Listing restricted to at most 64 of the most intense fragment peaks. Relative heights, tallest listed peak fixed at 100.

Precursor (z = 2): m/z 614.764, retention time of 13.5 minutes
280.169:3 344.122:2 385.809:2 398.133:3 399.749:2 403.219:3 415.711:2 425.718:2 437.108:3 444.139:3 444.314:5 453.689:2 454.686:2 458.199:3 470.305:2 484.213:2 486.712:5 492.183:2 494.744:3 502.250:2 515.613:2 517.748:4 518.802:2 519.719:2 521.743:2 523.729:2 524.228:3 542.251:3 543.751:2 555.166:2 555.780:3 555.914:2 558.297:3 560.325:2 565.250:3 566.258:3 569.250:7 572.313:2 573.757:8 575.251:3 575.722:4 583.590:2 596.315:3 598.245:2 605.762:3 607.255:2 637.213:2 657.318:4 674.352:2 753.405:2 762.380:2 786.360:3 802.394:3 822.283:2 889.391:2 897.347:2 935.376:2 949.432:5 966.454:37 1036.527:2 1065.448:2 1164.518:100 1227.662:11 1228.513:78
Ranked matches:
1. M(ox)DYEDDRLR (confidence 0.90)
Intensity explained: 15%
Bonds covered: 3 of 8
From protein: Matrin 3 (MATR3, A0AAA9TE63)
Species: Bos taurus
Measured neutral mass: 1227.513 Da
Residues the ladder does not order: M1-D2, Y3-E4, D6-R9
What each peak is:
* 280.169 = y4²⁺
* 674.352 = y5 +D
* 966.454 = y7 +YE
* 555.166 = b4
* 786.360 = y6-NH3
* 949.432 = y7-NH3
* 398.133 = a3
* 605.762 = precursor-H2O²⁺

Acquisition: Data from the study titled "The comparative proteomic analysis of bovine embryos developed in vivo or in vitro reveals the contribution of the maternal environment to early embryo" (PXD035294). The sample was sourced from Bos taurus. The sample was digested using trypsin. The experiment used timsTOF as its mass spectrometer.